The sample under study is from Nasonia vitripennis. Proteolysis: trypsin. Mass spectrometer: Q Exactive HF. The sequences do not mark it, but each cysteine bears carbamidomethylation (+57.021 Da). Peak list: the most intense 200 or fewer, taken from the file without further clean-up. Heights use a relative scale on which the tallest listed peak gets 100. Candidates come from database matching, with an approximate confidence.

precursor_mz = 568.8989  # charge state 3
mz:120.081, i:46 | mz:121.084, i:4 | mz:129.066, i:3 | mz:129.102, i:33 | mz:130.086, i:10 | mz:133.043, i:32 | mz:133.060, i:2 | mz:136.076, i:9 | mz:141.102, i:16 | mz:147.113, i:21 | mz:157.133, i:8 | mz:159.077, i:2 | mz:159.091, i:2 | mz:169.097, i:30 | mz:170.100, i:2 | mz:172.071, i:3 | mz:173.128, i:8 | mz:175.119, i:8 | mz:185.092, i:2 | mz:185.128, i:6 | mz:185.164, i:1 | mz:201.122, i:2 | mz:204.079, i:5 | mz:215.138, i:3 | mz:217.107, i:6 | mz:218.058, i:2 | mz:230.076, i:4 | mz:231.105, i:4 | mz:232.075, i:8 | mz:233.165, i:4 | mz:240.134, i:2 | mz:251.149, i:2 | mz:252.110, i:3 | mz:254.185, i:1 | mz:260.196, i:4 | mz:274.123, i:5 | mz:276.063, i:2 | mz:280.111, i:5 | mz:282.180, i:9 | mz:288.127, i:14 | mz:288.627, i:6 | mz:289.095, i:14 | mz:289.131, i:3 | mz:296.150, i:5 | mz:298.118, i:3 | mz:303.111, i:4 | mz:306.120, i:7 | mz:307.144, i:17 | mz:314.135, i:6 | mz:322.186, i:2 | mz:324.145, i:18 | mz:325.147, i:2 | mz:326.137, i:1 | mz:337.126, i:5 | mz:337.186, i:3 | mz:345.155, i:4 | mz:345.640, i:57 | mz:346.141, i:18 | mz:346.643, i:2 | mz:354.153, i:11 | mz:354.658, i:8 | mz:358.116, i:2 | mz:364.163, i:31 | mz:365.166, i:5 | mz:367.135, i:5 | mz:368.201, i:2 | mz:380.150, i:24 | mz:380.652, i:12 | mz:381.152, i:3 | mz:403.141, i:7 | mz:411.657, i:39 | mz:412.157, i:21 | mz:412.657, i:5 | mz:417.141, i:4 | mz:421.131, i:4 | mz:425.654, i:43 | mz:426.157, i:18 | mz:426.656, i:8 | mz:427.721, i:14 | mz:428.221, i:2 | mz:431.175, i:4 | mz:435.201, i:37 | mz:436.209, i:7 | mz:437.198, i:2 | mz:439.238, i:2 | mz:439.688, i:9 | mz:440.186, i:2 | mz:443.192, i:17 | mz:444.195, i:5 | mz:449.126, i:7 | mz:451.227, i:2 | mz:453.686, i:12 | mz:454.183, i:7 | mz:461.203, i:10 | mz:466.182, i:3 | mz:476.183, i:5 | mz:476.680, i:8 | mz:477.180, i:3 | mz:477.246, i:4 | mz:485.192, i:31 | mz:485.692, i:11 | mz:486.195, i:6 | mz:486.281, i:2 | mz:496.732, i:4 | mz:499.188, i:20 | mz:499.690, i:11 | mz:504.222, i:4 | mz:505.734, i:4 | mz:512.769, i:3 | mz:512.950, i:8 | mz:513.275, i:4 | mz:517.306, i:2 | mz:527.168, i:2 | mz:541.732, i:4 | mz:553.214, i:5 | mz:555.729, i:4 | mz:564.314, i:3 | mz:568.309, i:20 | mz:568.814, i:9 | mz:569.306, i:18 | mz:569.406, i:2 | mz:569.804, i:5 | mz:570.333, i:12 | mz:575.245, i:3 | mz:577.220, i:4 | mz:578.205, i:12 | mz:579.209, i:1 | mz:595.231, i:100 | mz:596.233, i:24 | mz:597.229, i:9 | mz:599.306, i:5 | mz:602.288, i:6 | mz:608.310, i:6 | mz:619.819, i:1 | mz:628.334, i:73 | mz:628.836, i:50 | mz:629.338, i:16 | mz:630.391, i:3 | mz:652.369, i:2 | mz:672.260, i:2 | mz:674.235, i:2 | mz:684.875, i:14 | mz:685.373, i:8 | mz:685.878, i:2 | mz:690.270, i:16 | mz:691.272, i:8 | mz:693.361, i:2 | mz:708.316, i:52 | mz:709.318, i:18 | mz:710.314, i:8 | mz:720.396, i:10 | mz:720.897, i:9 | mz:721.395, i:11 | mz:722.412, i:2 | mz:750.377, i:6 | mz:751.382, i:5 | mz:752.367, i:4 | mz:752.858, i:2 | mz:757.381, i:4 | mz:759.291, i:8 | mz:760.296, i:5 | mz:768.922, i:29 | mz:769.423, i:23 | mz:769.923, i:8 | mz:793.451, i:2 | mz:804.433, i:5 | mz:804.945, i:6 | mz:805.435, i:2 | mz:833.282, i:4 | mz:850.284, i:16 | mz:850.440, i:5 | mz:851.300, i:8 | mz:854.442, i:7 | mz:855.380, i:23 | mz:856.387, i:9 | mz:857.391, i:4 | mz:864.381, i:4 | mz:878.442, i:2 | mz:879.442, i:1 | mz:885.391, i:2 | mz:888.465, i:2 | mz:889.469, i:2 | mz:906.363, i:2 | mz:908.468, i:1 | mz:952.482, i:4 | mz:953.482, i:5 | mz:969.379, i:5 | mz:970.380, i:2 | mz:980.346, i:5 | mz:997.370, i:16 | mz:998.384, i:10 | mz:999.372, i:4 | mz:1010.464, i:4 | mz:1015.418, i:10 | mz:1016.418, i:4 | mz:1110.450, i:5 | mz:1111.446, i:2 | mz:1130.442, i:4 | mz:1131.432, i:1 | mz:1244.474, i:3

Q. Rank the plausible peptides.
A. HWHNDCFICAGCK (near certain)

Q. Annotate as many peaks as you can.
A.
120.081	immonium F
121.084	immonium F M+1
129.066	internal-AG
129.102	y1-H2O
130.086	y1-NH3
133.043	immonium C(cam)
147.113	y1
159.091	immonium W
204.079	internal-CA-CO
218.058	internal-GC
230.076	internal-ND
231.105	b3++
232.075	internal-CA
252.110	internal-HN
274.123	internal-IC
276.063	internal-DC
288.127	b4++
288.627	b4++ M+1
289.095	internal-CAG
289.131	y2-H2O
296.150	a2
298.118	y5++
307.144	y2
324.145	b2
325.147	b2 M+1
337.126	b5-NH3++
345.640	b5++
346.141	b5++ M+1
346.643	b5++ M+2
364.163	y3
365.166	y3 M+1
367.135	internal-HND
417.141	b6-NH3++
425.654	b6++
426.157	b6++ M+1
426.656	b6++ M+2
435.201	y4
436.209	y4 M+1
443.192	b3-H2O
444.195	b3-H2O M+1
449.126	internal-CAGC
461.203	b3
499.188	b7++
499.690	b7++ M+1
527.168	internal-HNDC
553.214	internal-WHND
555.729	b8++
575.245	b4
578.205	y5-NH3
579.209	y5-NH3 M+1
595.231	y5
596.233	y5 M+1
672.260	b5-H2O
690.270	b5
691.272	b5 M+1
708.316	y6
709.318	y6 M+1
833.282	b6-NH3
855.380	y7
856.387	y7 M+1
857.391	y7 M+2
969.379	a7
970.380	a7 M+1
980.346	b7-NH3
997.370	b7
1015.418	y8
1016.418	y8 M+1
1110.450	b8
1111.446	b8 M+1
1130.442	y9
1244.474	y10
Likely interfering peptide: LACYIDKVR [z=2] - y1 175.119, b2 185.128, b3 345.155, y4 517.306, y5 630.391, y6 793.451, y7 953.482